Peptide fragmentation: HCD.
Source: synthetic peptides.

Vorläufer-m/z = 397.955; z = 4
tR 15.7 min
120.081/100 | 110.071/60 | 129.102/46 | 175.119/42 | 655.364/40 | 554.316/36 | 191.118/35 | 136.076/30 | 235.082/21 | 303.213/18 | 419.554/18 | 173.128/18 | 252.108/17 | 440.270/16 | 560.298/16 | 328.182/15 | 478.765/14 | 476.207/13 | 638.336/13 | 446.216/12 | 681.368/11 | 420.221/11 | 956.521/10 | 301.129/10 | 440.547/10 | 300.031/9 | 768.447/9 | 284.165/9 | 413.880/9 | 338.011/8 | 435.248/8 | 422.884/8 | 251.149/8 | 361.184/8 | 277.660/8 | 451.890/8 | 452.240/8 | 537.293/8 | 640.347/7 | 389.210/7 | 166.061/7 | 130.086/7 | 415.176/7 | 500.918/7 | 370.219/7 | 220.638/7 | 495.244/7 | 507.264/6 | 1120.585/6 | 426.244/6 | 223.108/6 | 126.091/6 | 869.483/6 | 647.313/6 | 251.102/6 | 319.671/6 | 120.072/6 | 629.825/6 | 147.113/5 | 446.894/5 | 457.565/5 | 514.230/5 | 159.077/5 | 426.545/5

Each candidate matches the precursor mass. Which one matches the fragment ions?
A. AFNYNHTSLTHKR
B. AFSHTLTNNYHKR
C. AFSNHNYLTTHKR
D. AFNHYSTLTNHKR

AFNHYSTLTNHKR, labeled D. Matched b and y ions per candidate: 6 for A, 5 for B, 5 for C and 16 for D.

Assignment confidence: very strong
Annotation:
m/z 110.071: H immonium
m/z 120.081: F immonium
m/z 136.076: Y immonium
m/z 175.119: y1
m/z 191.118: a2
m/z 220.638: y3^2
m/z 223.108: YS-28 internal
m/z 251.102: YS internal
m/z 252.108: NH internal
m/z 277.660: y4^2
m/z 301.129: HY internal
m/z 303.213: y2
m/z 319.671: y5-17^2
m/z 328.182: y5^2
m/z 419.554: y10^3
m/z 426.244: y7-18^2
m/z 435.248: y7^2
m/z 440.270: y3
m/z 457.565: y11^3
m/z 478.765: y8^2
m/z 537.293: y4-17
m/z 554.316: y4
m/z 560.298: y9^2
m/z 638.336: y5-17
m/z 655.364: y5
m/z 768.447: y6
m/z 869.483: y7
m/z 956.521: y8